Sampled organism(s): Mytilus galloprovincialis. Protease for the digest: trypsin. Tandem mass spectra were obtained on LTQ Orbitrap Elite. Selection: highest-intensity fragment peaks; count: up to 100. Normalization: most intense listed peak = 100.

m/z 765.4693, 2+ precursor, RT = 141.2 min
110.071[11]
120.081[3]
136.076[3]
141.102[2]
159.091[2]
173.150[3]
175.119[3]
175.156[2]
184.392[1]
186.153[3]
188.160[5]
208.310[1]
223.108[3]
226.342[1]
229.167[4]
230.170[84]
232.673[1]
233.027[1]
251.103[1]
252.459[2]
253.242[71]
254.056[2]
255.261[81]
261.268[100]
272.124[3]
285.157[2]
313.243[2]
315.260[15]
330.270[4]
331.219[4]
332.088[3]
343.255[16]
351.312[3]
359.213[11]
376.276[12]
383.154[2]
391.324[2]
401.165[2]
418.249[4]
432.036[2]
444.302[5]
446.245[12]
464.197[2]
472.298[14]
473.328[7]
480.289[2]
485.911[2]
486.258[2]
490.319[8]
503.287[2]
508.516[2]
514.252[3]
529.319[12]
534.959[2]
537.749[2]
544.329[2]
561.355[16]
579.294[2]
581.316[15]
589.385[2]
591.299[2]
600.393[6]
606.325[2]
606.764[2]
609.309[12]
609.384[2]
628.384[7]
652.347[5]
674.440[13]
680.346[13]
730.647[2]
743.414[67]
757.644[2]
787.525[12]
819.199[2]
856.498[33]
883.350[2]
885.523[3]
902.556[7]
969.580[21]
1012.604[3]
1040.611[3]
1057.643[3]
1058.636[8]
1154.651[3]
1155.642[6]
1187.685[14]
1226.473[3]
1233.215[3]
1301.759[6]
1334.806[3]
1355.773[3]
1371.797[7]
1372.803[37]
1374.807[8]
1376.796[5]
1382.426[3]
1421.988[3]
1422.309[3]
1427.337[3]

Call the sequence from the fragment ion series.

The precursor sits at m/z 765.4693 with charge 2+, so the neutral mass is 1528.924 Da.

y series, read from the C-terminus, starting from water plus a proton (19.018):
y1 376.276: +357.258 = K(+229.16)
y2 490.319: +114.043 = N
y3 561.355: +71.036 = A
y4 674.440: +113.085 = L/I
y5 787.525: +113.085 = L/I
y6 902.556: +115.031 = D
y8 1058.636: +156.080 = perhaps G + V (order unknown)
y9 1187.685: +129.049 = E
Subtract the last y ion from the whole peptide (MH+): 342.25 = L/I with the terminal +229.16

b ladder, starting at 1.007 for a proton, read from the N-terminus:
b1 343.255: +342.248 = L/I with the terminal +229.16
b2 472.298: +129.043 = E
b3 529.319: +57.021 = G
b4 628.384: +99.065 = V
b5 743.414: +115.030 = D
b6 856.498: +113.084 = L/I
b7 969.580: +113.082 = L/I
b8 1040.611: +71.031 = A
b9 1154.651: +114.040 = N
Last b ion to whole peptide (MH+, less water): 357.27 = K(+229.16)

Match: [TMT6plex]-IEGVDIIANK[TMT6plex], calculated mass 1528.923 Da. These steps cannot tell L from I.

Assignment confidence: 99%
Labelled peaks: tag ion 230.170 | int GVD 272.124 | a(1) 315.260 | b(1) 343.255 | y(1) 376.276 | int EGVD 401.165 | a(2) 444.302 | b(2) 472.298 | y(2) 490.319 | b(3) 529.319 | y(3)-NH3 544.329 | y(3) 561.355 | a(4) 600.393 | b(4) 628.384 | y(4) 674.440 | b(5) 743.414 | y(5) 787.525 | b(6) 856.498 | y(6)-NH3 885.523 | y(6) 902.556 | b(7) 969.580 | b(8) 1040.611 | y(8) 1058.636 | b(9) 1154.651 | y(9) 1187.685